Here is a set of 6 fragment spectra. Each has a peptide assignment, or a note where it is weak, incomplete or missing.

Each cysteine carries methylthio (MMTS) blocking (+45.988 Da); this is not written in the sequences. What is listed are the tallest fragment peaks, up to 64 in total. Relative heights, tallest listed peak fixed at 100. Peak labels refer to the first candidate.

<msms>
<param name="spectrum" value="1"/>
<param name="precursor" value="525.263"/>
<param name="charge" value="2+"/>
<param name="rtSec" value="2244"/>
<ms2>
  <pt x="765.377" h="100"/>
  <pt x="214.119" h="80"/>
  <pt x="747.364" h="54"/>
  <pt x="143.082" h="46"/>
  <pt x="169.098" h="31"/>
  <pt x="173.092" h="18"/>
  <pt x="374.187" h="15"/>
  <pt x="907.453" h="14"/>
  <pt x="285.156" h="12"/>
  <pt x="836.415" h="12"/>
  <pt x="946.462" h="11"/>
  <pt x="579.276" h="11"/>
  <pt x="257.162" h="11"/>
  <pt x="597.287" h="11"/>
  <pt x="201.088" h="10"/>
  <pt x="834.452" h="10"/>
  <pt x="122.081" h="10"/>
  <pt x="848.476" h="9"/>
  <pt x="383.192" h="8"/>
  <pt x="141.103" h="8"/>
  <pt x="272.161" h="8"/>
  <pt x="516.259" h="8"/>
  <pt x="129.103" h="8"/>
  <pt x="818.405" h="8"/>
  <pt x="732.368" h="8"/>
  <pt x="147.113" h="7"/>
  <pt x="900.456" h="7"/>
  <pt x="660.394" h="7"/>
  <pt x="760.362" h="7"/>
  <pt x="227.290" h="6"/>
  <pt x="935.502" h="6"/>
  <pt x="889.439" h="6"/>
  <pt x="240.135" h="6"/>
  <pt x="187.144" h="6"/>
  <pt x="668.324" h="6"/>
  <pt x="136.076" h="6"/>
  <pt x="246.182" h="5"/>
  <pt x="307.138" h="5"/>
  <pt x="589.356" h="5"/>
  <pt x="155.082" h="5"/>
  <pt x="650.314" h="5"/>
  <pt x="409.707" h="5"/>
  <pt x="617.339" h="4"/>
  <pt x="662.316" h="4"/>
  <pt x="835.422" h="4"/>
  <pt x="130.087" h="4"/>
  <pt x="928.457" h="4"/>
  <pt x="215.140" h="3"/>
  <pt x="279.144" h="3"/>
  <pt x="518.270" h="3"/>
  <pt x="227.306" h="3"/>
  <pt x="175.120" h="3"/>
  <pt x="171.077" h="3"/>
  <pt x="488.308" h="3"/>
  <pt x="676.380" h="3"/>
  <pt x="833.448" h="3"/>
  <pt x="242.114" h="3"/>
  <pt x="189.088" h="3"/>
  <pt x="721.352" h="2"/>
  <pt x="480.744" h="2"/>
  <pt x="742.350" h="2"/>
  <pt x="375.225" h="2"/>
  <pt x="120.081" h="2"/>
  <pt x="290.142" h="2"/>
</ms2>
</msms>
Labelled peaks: -
Sequence: no peptide assigned
Measured neutral mass: 1048.511 Da

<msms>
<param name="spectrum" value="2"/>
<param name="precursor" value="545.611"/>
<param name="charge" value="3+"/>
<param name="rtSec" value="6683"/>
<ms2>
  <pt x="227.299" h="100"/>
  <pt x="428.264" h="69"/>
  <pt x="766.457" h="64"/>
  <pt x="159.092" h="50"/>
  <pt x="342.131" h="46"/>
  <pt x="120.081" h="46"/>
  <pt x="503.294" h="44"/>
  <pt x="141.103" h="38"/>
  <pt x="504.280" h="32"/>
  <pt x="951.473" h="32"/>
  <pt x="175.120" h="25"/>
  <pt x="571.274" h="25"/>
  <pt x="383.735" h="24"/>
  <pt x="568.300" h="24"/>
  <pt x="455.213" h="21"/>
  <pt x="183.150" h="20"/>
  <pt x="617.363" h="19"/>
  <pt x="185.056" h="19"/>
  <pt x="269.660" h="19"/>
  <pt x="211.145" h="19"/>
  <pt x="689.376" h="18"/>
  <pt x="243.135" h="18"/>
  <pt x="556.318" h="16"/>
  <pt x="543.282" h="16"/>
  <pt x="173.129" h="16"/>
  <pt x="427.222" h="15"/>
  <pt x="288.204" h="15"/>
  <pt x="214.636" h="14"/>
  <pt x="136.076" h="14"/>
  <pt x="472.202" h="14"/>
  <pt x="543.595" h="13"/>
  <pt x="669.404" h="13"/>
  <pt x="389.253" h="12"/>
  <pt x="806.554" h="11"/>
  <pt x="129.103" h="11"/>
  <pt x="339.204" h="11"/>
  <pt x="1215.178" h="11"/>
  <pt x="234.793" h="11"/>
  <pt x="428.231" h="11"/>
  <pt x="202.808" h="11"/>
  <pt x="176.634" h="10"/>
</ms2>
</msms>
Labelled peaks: -
Sequence: unassigned
Measured neutral mass: 1633.811 Da

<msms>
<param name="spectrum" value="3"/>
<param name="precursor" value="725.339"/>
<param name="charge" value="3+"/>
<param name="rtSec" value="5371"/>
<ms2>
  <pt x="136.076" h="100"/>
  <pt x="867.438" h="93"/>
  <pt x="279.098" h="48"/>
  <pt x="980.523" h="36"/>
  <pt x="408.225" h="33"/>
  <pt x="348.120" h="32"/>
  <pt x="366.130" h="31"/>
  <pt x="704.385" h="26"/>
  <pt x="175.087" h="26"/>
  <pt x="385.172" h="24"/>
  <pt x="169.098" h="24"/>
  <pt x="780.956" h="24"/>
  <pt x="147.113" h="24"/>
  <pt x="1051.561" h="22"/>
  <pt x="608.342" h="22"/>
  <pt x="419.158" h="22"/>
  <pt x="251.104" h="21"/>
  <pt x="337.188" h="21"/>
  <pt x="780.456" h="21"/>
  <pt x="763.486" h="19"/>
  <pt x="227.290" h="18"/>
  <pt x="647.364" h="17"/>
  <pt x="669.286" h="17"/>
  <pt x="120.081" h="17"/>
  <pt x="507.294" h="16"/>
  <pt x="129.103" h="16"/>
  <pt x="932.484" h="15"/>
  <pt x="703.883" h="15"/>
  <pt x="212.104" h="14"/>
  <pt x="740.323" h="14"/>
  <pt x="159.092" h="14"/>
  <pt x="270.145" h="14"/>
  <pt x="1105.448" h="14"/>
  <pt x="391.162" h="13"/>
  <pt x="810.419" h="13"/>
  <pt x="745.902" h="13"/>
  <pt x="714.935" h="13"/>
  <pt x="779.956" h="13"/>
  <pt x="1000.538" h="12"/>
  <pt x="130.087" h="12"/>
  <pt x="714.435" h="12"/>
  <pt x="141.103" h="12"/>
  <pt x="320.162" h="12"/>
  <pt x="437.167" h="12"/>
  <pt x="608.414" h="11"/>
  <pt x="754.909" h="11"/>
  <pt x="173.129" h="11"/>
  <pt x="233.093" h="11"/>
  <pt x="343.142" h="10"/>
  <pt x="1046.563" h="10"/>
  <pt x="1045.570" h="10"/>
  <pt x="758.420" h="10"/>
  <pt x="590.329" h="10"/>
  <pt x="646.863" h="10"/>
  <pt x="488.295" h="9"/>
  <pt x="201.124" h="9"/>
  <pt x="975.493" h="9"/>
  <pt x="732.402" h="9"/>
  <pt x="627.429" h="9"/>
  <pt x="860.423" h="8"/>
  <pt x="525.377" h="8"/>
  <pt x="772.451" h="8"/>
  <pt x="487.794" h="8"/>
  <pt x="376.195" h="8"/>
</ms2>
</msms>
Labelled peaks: -
Sequence: not identified
Measured neutral mass: 2172.995 Da

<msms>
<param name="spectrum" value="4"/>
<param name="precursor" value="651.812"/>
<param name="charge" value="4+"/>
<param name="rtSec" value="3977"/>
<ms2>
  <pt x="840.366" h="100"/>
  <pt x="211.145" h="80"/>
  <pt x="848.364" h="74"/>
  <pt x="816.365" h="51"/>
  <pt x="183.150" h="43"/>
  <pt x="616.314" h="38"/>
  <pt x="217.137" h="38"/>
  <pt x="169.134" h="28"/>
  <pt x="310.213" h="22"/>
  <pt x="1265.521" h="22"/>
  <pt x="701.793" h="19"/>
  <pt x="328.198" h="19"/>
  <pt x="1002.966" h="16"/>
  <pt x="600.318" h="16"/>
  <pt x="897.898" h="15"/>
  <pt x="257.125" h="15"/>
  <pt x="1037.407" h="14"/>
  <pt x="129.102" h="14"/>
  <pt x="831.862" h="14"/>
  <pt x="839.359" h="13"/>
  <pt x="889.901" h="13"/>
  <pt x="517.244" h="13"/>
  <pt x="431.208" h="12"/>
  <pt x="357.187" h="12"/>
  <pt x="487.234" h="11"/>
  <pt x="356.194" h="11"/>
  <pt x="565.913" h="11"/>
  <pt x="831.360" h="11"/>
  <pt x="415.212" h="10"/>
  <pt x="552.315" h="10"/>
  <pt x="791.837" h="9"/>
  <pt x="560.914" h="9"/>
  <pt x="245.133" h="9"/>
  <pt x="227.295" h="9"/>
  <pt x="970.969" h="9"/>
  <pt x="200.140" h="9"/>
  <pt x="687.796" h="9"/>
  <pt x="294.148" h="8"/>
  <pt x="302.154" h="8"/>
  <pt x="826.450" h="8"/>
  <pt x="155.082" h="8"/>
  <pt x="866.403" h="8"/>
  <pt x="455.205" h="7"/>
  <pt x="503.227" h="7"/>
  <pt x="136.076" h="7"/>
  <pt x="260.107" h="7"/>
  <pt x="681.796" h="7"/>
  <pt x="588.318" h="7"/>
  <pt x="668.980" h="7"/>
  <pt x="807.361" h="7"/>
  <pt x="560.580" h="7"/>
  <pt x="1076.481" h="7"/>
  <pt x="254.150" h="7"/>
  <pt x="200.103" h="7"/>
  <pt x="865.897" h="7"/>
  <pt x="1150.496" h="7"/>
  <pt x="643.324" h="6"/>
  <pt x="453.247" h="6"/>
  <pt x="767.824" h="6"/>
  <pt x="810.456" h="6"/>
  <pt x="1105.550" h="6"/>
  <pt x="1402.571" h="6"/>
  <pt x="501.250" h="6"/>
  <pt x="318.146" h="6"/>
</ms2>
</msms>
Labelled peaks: 848.364 is y14++; 816.365 is y14-CH4SO++; 217.137 is a2; 310.213 is internal VPL; 1002.966 is y17++; 600.318 is b7; 897.898 is y15++; 257.125 is internal GAAG; 129.102 is y1-H2O; 839.359 is y14-H2O++; 431.208 is y3; 565.913 is y14+++; 791.837 is y13++; 245.133 is b2; 970.969 is y17-CH4SO++; 294.148 is y2; 302.154 is b3; 866.403 is y15-CH4SO++ 13C; 136.076 is imm. Y; 260.107 is internal MGA; 681.796 is y11++; 668.980 is y17+++; 254.150 is internal GVP; 200.103 is internal GAA; 865.897 is y15-CH4SO++; 1150.496 is y9-H2O; 810.456 is b9; 501.250 is b6
Sequence: IMGAAGVPLVP[+15.9949]GYHGHEQDIDHM[+15.9949]K, probability 50%; IM[+15.9949]GAAGVPLVPGYHGHEQDIDHM[+15.9949]K, probability 30%; IMGAAGVP[+15.9949]LVPGYHGHEQDIDHM[+15.9949]K, probability 10%
Measured neutral mass: 2603.219 Da

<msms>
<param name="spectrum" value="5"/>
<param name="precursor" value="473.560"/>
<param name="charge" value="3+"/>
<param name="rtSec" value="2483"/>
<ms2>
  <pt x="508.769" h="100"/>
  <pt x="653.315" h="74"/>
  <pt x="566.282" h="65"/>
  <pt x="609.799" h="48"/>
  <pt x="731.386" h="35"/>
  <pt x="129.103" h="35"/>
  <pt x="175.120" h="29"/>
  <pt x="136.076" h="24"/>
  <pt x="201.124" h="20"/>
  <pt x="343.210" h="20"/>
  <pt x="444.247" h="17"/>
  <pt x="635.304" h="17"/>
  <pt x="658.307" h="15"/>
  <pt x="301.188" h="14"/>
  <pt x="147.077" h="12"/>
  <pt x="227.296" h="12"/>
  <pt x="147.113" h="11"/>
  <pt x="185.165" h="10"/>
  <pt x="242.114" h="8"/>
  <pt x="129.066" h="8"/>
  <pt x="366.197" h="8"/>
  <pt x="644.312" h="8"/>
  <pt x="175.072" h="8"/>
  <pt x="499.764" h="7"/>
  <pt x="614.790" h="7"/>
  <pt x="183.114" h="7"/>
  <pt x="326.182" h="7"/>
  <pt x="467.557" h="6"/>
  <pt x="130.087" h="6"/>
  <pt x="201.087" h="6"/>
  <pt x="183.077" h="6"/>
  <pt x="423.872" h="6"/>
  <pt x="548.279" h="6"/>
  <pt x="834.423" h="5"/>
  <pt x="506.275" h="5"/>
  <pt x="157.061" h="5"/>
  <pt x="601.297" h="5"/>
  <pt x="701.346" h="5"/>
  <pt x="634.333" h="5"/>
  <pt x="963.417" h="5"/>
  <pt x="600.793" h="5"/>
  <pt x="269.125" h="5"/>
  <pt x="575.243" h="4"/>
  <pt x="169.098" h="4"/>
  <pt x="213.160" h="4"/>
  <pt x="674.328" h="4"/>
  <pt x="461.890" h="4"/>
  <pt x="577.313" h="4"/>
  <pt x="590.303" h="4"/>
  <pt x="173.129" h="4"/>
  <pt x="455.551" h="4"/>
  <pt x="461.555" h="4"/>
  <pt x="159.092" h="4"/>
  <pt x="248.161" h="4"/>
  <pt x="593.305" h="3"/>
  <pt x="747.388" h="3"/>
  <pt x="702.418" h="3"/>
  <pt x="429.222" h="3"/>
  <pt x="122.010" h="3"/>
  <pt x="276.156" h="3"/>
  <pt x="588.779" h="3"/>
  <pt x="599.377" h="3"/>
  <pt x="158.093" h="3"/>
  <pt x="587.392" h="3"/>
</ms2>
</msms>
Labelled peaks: 508.769 is y9++; 653.315 is y12++; 566.282 is y10++; 609.799 is y11++; 731.386 is y7; 175.120 is y1; 136.076 is imm. Y; 343.210 is y3; 444.247 is y8++; 147.077 is internal SS-CO; 129.066 is internal GA; 366.197 is y7++; 644.312 is y12-H2O++; 175.072 is internal SS; 499.764 is y9-H2O++; 326.182 is y3-NH3; 467.557 is p-H2O+++; 201.087 is b2; 183.077 is b2-H2O; 506.275 is y4; 157.061 is internal SS-H2O; 601.297 is y11-H2O++ 13C; 634.333 is y6; 600.793 is y11-H2O++; 169.098 is internal PA; 577.313 is y5; 158.093 is y1-NH3
Sequence: [+42.0106]-ASSDERPGAYPAR, probability 99%
Modifications: acetylation on the N-terminus | Matched intensity: 67% | Measured neutral mass: 1417.658 Da | Order not fixed by the main ion series: P11-A12

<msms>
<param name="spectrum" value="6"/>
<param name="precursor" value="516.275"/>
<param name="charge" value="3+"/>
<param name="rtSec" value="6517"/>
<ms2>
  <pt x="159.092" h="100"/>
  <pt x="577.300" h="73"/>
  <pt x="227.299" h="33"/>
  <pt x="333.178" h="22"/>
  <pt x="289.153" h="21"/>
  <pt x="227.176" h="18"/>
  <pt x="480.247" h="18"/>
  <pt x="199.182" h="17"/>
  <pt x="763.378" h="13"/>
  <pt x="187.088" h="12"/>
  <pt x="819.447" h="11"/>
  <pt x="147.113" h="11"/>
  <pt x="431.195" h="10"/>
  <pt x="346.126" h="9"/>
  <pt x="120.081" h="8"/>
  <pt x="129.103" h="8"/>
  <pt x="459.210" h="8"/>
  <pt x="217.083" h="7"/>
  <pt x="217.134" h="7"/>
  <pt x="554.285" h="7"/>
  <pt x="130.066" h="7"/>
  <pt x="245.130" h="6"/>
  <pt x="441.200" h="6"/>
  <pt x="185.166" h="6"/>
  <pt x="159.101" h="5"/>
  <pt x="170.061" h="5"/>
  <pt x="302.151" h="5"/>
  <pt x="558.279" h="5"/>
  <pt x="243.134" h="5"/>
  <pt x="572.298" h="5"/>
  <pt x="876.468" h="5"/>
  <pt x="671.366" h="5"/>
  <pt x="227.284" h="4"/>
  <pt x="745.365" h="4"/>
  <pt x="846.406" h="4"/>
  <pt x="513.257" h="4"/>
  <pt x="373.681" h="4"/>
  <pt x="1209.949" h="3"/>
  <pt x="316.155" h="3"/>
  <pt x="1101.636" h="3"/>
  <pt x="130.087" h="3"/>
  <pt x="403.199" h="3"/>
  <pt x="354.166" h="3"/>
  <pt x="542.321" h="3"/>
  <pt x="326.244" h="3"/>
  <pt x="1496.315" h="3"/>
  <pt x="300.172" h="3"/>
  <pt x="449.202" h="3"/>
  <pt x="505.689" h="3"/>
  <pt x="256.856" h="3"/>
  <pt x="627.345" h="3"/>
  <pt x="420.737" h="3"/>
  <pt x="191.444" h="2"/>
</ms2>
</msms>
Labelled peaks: 159.092 is imm. W; 577.300 is y5; 333.178 is y3; 289.153 is y5++; 227.176 is b2; 480.247 is y4; 199.182 is a2; 763.378 is y6; 147.113 is y1; 431.195 is internal PFGE; 346.126 is internal SEE; 120.081 is imm. F; 129.103 is y1-H2O; 459.210 is internal SEEL; 217.083 is internal SE; 217.134 is internal PF-CO; 245.130 is internal PF; 302.151 is internal PFG; 243.134 is internal EL; 876.468 is y7; 671.366 is b6; 745.365 is y6-H2O; 373.681 is y6-NH3++; 316.155 is y3-NH3; 130.087 is y1-NH3; 542.321 is b5; 326.244 is b3; 300.172 is internal LW
Sequence: LLVSEELWPFGEK, probability 99%
Modifications: none | Matched intensity: 73% | Measured neutral mass: 1545.803 Da | Order not fixed by the main ion series: S4-E5, G11-E12

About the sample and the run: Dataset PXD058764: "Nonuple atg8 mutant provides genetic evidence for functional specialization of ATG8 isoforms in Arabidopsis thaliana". Species: Arabidopsis thaliana. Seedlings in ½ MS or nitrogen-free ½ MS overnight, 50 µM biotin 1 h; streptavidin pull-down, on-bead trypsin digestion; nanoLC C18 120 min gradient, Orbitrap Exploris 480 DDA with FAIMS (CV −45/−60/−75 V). Sample details: strain: Col-0; material: seedlings, 7-day-old; extract: streptavidin pull-down of biotinylated proteins, on-bead trypsin digest. Proteins were cut into peptides with trypsin. The measurements used Orbitrap Exploris 480 as the mass spectrometer and HCD for fragmentation.